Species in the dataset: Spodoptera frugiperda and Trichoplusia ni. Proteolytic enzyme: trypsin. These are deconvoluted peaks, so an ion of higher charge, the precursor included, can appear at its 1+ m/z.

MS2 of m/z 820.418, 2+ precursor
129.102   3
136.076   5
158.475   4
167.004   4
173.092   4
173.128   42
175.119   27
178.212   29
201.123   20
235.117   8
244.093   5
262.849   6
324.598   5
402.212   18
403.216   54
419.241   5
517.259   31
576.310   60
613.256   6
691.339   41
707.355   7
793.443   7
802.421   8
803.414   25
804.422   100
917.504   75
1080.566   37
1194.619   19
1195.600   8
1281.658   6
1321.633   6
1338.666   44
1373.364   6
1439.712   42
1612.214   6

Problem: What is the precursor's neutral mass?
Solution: Taking the proton mass 1.00728 off the m/z and then multiplying by 2 gives 1638.821 Da.

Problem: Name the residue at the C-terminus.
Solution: Arginine [R].

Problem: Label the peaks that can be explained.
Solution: 136.076 -> Imm-Y; 173.128 -> a2; 175.119 -> y1; 201.123 -> b2; 576.310 -> y6; 691.339 -> y7; 804.422 -> y8; 917.504 -> y9; 1080.566 -> y10; 1194.619 -> y11; 1281.658 -> y12; 1321.633 -> y13-NH3; 1338.666 -> y13; 1439.712 -> y14

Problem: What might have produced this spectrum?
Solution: SITGSNYILDGGSSLR - 0.99

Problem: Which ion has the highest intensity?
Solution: Ion: y8. m/z: 804.422. Corresponds to the last 8 residues (LDGGSSLR), charge 1+.

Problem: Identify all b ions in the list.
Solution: b2.

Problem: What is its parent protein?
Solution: Uncharacterized protein LOC113499470 (LOC113499470, A0A7E5W5L5, Trichoplusia ni), residues 238 to 253.